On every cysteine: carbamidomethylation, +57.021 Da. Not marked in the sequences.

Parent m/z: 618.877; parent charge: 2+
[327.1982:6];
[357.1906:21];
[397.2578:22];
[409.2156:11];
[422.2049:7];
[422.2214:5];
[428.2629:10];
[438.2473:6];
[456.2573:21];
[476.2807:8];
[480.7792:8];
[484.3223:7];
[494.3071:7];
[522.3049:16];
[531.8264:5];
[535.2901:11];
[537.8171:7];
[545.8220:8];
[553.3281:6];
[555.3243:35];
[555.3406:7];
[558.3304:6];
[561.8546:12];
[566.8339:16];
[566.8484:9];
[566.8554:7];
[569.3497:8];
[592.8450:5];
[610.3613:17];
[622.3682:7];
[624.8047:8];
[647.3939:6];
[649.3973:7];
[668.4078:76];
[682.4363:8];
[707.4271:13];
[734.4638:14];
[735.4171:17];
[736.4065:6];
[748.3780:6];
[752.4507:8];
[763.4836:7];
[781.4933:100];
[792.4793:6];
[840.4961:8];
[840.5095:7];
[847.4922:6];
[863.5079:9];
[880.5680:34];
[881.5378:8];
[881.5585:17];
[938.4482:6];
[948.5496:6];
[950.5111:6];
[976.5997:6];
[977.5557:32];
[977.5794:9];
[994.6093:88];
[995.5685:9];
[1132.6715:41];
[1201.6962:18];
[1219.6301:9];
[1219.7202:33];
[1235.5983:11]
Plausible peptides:
1) NKNVLLSAHLK - 99%
Modifications: none; Monoisotopic mass: 1235.7350 Da; Share of listed intensity explained: 55%; Bonds covered: 9 of 10; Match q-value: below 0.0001; Measured neutral mass: 1235.739 Da
Identified fragments: 357.19 b3, 397.26 y3, 428.26 a4, 438.25 b4-18, 456.26 b4, 545.82 b10^2+, 555.32 y5, 561.85 y10^2+, 569.35 b5, 610.36 precursor-17^2+, 668.41 y6, 682.44 b6, 763.48 y7-18, 781.49 y7, 840.50 b8, 880.57 y8, 976.60 y9-18, 977.56 b9, 977.58 y9-17, 994.61 y9

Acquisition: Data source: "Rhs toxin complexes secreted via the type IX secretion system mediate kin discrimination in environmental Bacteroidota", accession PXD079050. The analysed material came from Chryseobacterium nematophagum. Recorded for this sample: material: culture supernatant (secreted proteins); genotype: wild type; time: overnight culture; extract: TCA precipitation. Proteolytic enzyme: trypsin. The instrument used was timsTOF HT.